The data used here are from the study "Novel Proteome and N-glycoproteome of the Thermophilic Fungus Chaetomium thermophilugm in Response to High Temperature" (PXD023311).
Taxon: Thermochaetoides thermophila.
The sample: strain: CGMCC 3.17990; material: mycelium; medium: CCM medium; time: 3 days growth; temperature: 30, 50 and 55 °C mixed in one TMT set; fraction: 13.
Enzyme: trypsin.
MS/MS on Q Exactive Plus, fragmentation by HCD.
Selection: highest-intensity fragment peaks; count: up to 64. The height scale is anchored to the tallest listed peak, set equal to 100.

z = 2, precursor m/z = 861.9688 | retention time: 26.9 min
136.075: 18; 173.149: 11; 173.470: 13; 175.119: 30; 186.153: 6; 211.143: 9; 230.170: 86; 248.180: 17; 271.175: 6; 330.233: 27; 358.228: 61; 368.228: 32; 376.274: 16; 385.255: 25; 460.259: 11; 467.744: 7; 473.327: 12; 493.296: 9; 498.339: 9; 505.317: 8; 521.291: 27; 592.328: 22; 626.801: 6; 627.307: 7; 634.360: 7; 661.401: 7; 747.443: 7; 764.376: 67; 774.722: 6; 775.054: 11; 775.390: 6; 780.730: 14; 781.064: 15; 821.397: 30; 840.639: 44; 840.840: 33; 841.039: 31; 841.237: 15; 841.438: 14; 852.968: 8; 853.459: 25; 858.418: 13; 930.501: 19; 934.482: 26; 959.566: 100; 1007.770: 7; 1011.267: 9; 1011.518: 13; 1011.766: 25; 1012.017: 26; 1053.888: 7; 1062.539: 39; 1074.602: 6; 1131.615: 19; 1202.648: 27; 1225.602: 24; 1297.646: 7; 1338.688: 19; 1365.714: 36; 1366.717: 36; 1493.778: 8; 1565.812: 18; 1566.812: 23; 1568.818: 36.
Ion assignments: 175.119 y(1) | 385.255 y(3) | 498.339 y(4) | 661.401 y(5) | 959.566 y(8) | 1074.602 y(9) | 1131.615 y(10) | 1202.648 y(11) | 1365.714 y(12) | 358.228 b(1) | 521.291 b(2) | 592.328 b(3) | 764.376 b(5) | 821.397 b(6) | 934.482 b(7) | 1062.539 b(8) | 1225.602 b(9) | 1338.688 b(10) | 271.175 y(2)-NH3 | 368.228 y(3)-NH3 | 330.233 a(1) | 493.296 a(2) | 852.968 prec-H2O++ | 853.459 prec-NH3++ | 211.143 int(LP) | 136.075 Imm-Y | 230.170 tag ion | 1366.717 y(12) 13C
Ranking:
#1 (+229.16)-QYAGDGLQYLPLR, confident, 99%
Mods: a TMT 6/10/11-plex tag on the N-terminus; Elemental formula: C76[13C]4H124N19[15N]O22; Calculated monoisotopic mass: 1721.9304 Da; Explained intensity: 61%; Bonds covered: 11 of 12; From protein: Putative bifunctional purine biosynthesis protein (CTHT_0057880, G0SCN7); Residues: 193-205; Protein's organism: Chaetomium thermophilum; Residues the ladder does not order: P11-L12